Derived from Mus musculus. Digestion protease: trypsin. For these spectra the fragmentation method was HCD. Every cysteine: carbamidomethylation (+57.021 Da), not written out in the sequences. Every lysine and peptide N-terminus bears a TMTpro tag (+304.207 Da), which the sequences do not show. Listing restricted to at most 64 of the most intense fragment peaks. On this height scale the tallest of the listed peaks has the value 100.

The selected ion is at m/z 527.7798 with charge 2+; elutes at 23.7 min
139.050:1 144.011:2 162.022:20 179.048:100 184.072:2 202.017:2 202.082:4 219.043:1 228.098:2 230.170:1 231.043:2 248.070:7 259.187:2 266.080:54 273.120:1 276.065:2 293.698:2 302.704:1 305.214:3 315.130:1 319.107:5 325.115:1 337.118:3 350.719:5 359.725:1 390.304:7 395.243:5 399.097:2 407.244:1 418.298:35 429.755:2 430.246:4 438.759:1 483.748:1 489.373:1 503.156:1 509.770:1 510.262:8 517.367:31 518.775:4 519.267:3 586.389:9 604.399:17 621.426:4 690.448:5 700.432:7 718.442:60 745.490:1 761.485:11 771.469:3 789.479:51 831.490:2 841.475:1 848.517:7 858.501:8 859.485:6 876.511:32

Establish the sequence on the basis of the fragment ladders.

Precursor: m/z 527.7798; charge: 2+; neutral mass: 1053.545 Da.

y ladder, starting at 19.018 for water plus a proton, read from the C-terminus:
y1 179.048: +160.030 = C(+57.02)
y2 266.080: +87.032 = S
y3 337.118: +71.038 = A
Taking the last y ion from MH+ leaves 717.43 = a gap of unknown composition

Start at 1.007 (a proton) and follow the b series from the N-terminus:
b1 418.298: +417.291 = L/I with the terminal +304.21
b2 517.367: +99.069 = V
b3 604.399: +87.032 = S
b4 718.442: +114.043 = N
b5 789.479: +71.037 = A
b6 876.511: +87.032 = S
Gap from the last b ion to MH+ - H2O: 160.03 = C(+57.02)

The assignment is IVSNASC, and calculation gives its mass as 1053.545 Da. These steps cannot tell L from I.

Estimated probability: 0.99
Assigned peaks: y1 179.048; y2 266.080; y3 337.118; b1 418.298; b2 517.367; b3 604.399; b4 718.442; b5 789.479; b6 876.511; y2-H2O 248.070; y3-H2O 319.107; b3-H2O 586.389; b4-H2O 700.432; b5-H2O 771.469; b6-H2O 858.501; b6-NH3 859.485; a1 390.304; a2 489.373; a4 690.448; a5 761.485; a6 848.517; precursor-H2O++ 518.775; precursor-NH3++ 519.267; int SN-H2O 184.072; int SN 202.082; int SNA 273.120; whole tag 305.214